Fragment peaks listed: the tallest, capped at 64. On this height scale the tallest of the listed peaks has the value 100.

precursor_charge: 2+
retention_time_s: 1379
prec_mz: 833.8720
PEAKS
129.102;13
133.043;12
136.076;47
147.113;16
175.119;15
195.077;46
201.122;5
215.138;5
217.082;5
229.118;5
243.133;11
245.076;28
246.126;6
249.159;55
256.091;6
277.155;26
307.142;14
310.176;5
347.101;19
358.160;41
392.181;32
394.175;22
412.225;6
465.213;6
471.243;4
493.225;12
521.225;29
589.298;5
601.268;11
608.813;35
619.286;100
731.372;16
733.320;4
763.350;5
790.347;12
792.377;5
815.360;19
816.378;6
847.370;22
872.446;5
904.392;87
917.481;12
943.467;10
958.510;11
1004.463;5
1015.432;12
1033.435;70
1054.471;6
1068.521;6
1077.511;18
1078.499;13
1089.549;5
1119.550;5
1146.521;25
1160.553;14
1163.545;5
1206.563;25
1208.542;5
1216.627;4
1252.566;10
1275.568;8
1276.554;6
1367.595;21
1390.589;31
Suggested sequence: YLDELEGGGNPGASC(cam)K (prob. 99%)
Formula: C69H107N19O27S | Source protein: Golgi-associated PDZ and coiled-coil motif-containing protein (GOPC, Q9HD26) | Location: 394-409 | Neutral mass: 1665.729 Da
Fragment ions: 619.286 y6, 904.392 y10, 1033.435 y11, 249.159 a2, 136.076 immonium Y, 358.160 internal LDE, 392.181 b3, 1390.589 y14, 521.225 b4, 245.076 internal DE, 277.155 b2, 1146.521 y12, 394.175 y3, 847.370 y9, 147.113 y1, 307.142 y2, 129.102 y1-H2O, 790.347 y8, 133.043 immonium C(cam), 493.225 a4, 1015.432 y11-H2O, 243.133 internal EL, 1275.568 y13, 465.213 y4, 215.138 internal EL-CO, 229.118 internal LD, 201.122 internal LD-CO, 763.350 b6, 217.082 internal DE-CO, 471.243 internal LDEL

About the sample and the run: Species of origin: Homo sapiens. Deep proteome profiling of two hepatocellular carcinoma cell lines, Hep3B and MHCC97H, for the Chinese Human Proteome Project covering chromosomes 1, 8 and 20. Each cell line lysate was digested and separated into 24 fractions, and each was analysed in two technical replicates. Sample details: run type: fraction series; strain: Hep3B; material: cells; health: hepatocellular carcinoma; method: Q Exactive, data-dependent LC-MS/MS; fraction: fraction 20. Fragmentation: HCD.